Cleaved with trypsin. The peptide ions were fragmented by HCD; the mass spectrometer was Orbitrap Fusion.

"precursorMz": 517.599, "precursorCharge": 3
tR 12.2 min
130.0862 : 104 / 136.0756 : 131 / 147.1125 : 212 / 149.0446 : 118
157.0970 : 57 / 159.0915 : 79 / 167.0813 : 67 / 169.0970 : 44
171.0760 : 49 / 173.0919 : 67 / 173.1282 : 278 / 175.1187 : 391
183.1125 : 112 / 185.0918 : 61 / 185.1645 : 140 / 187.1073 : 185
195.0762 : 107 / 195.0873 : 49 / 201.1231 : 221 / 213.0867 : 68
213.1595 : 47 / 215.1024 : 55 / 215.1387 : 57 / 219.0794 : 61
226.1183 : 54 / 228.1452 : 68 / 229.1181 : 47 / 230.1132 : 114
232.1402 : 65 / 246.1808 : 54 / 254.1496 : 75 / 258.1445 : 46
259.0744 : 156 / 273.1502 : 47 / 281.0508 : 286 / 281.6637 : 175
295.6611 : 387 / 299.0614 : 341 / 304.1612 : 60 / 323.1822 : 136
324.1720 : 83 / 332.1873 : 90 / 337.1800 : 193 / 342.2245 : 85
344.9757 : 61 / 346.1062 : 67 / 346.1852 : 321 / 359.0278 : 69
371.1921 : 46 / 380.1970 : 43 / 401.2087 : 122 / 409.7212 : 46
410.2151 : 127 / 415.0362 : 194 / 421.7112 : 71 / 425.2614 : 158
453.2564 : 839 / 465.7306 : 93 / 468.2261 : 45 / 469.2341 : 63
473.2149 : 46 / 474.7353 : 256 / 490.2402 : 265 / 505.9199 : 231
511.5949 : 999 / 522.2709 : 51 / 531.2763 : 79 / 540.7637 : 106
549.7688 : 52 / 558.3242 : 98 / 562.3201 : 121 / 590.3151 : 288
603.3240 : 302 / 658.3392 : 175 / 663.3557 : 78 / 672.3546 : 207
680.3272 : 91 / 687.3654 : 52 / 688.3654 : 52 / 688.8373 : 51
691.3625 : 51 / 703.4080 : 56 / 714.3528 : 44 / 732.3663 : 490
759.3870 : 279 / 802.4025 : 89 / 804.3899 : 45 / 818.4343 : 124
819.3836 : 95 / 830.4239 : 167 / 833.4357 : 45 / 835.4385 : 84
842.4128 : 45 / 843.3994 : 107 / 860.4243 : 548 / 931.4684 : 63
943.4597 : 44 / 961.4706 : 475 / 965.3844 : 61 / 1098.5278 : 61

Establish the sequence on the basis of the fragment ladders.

Charge 3+ and m/z 517.599 put the neutral mass of the precursor at 1549.775 Da.

From the C-terminus, the y series, with water plus one proton (19.018) as its origin:
y1 175.1187: +156.1009 = R
y2 304.1612: +129.0425 = E
y3 490.2402: +186.0790 = W
y4 603.3240: +113.0838 = L/I
y5 732.3663: +129.0423 = E
y6 860.4243: +128.0580 = Q
y7 961.4706: +101.0463 = T
y8 1098.5278: +137.0572 = H
Beyond the last y ion, up to the whole peptide (MH+): 452.25 = residues left unassigned

In the b series, reading runs from the N-terminus and begins at a proton (1.007):
b2 228.1452: +227.1379 = a gap that fits A + R, or L/I + N, or Q + V (order open)
b4 453.2564: +225.1112 = a gap that fits P + Q (order open)
b5 590.3151: +137.0587 = H
b6 691.3625: +101.0474 = T

Partial sequence: [227.1379][225.1112]HTQELWER. Leu and Ile weigh the same, so both are written L.

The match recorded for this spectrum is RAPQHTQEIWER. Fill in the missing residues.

RA accounts for the 227.1379 gap (calc. 227.138).
PQ accounts for the 225.1112 gap (calc. 225.111).
Total: 1549.775 Da calculated, 1549.775 Da from the precursor.

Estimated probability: 99%
Fragment matches:
| m/z | ion |
|---|---|
| 175.12 | y1 |
| 304.16 | y2 |
| 490.24 | y3 |
| 603.32 | y4 |
| 732.37 | y5 |
| 860.42 | y6 |
| 961.47 | y7 |
| 1098.53 | y8 |
| 549.77 | y8²⁺ |
| 228.15 | b2 |
| 453.26 | b4 |
| 590.32 | b5 |
| 295.66 | b5²⁺ |
| 691.36 | b6 |
| 346.19 | b6²⁺ |
| 410.22 | b7²⁺ |
| 474.74 | b8²⁺ |
| 531.28 | b9²⁺ |
| 688.84 | b11²⁺ |
| 473.21 | y3-NH3 |
| 714.35 | y5-H2O |
| 842.41 | y6-H2O |
| 843.40 | y6-NH3 |
| 421.71 | y6-H2O²⁺ |
| 943.46 | y7-H2O |
| 540.76 | y8-H2O²⁺ |
| 337.18 | b6-H2O²⁺ |
| 401.21 | b7-H2O²⁺ |
| 465.73 | b8-H2O²⁺ |
| 522.27 | b9-H2O²⁺ |
| 680.33 | b11-NH3²⁺ |
| 425.26 | a4 |
| 562.32 | a5 |
| 511.59 | p-H2O³⁺ |
| 169.10 | internal-AP |
| 226.12 | internal-PQ |
| 230.11 | internal-TQ |
| 371.19 | internal-QEI |
| 159.09 | imm. W |